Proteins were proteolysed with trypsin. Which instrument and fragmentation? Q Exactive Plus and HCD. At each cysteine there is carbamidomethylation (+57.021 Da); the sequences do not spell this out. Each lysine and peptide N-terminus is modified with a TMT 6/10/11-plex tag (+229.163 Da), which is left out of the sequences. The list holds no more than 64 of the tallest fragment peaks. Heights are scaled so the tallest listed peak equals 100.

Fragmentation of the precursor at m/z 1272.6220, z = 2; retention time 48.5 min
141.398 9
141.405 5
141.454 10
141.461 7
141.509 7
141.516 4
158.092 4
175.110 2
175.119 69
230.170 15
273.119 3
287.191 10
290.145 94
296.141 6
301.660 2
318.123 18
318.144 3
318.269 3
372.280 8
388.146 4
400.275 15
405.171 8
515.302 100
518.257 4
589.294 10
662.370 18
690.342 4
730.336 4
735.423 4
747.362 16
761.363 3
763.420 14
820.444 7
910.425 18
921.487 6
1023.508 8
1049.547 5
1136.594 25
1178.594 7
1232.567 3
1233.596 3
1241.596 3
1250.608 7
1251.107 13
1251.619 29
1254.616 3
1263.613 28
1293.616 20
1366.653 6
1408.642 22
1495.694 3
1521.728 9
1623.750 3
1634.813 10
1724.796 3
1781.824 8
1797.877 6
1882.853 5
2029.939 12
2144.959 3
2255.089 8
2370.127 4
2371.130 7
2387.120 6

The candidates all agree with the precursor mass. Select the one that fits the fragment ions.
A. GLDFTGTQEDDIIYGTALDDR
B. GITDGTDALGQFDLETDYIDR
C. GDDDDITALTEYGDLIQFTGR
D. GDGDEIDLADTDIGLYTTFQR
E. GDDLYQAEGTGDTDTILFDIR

(A)

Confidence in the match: 0.99
Marked peaks: 175.119 = y1 | 290.145 = y2 | 405.171 = y3 | 518.257 = y4 | 589.294 = y5 | 690.342 = y6 | 747.362 = y7 | 910.425 = y8 | 1023.508 = y9 | 1136.594 = y10 | 1251.619 = y11 | 1366.653 = y12 | 1495.694 = y13 | 1623.750 = y14 | 1724.796 = y15 | 1781.824 = y16 | 1882.853 = y17 | 2029.939 = y18 | 2144.959 = y19 | 287.191 = b1 | 400.275 = b2 | 515.302 = b3 | 662.370 = b4 | 763.420 = b5 | 820.444 = b6 | 921.487 = b7 | 1049.547 = b8 | 1178.594 = b9 | 1293.616 = b10 | 1408.642 = b11 | 1521.728 = b12 | 1634.813 = b13 | 1797.877 = b14 | 2255.089 = b19 | 2370.127 = b20 | 158.092 = y1-NH3 | 273.119 = y2-NH3 | 388.146 = y3-NH3 | 730.336 = y7-NH3 | 372.280 = a2 | 735.423 = a5 | 1263.613 = p-H2O^2+ | 230.170 = tag ion | 2371.130 = b20 13C